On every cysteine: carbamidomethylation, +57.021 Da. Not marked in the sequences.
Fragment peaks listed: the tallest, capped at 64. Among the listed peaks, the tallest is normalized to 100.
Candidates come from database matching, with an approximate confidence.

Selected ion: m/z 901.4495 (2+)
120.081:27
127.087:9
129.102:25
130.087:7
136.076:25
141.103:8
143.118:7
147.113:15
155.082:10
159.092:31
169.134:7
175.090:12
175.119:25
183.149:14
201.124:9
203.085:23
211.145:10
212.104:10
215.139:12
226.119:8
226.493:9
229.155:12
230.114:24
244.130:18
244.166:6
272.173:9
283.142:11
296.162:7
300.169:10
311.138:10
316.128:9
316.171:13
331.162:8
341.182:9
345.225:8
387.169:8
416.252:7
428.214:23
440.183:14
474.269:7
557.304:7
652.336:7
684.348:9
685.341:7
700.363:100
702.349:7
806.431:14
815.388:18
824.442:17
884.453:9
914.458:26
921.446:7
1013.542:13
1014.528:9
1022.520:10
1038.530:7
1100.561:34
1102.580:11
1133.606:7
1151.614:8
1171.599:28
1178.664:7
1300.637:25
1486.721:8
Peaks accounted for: 175.119 (y1 +R), 345.225 (y3 +GI), 474.269 (y4 +E), 700.363 (y6 +PE), 815.388 (y7 +D), 914.458 (y8 +V), 1100.561 (y10 +SV), 1171.599 (y11 +A), 1300.637 (y12 +E), 1486.721 (y13 +W), 203.085 (b2 +AM), 316.171 (b3 +L), 175.090 (a2), 300.169 (int. LW), 316.128 (int. WE), 387.169 (int. WEA), 159.092 (Imm-W)
What it could be:
#1 AMLWEASVVDPEEGIR (prob. 0.90)
Mods: none | Molecular formula: C79H124N20O26S | Backbone bonds with an ion: 11 of 15 | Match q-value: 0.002 | Observed mass: 1800.884 Da | Residues whose order the peaks leave open: A1-M2, S7-V8, P11-E12, G14-I15

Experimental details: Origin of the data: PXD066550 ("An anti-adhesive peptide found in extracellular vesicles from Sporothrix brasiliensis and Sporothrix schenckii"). The sample was obtained from Sporothrix sp. The protein sample was treated with trypsin for digestion. Setup: Orbitrap Exploris 480, HCD.